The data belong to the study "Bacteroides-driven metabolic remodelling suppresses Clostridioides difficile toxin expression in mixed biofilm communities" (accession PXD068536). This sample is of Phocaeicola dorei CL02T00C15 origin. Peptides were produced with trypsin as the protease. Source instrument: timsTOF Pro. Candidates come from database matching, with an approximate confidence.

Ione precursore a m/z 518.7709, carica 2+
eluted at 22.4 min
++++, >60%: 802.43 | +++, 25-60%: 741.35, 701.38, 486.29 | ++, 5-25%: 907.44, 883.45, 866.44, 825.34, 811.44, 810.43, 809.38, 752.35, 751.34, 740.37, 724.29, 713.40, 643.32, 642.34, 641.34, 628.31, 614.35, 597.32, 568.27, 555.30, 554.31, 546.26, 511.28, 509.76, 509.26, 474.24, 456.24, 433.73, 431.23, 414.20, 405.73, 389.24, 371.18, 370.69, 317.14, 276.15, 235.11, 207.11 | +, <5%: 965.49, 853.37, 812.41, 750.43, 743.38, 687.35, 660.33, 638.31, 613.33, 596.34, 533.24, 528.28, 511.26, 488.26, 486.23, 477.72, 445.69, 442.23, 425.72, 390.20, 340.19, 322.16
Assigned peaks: 276.15 [y(2)], 389.24 [y(3)], 486.29 [y(4)], 614.35 [y(5)], 701.38 [y(6)], 802.43 [y(7)], 965.49 [y(8)], 235.11 [b(2)], 596.34 [y(5)-H2O], 597.32 [y(5)-NH3], 474.24 [y(8)-H2O^2], 533.24 [b(5)-H2O], 743.38 [b(7)-H2O], 207.11 [a(2)], 509.76 [parent-H2O^2], 317.14 [internal TSQ], 340.19 [internal PIE], 414.20 [internal TSQP]
Possible peptides:
1. AYTSQPIEK (confidence 0.99)
Formula: C46H73N11O16
Calculated mass: 1035.5237 Da
Explained intensity: 49%
Backbone bonds with an ion: 7 of 8
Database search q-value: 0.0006
Observed mass: 1035.527 Da
Order not shown by the fragments: E8-K9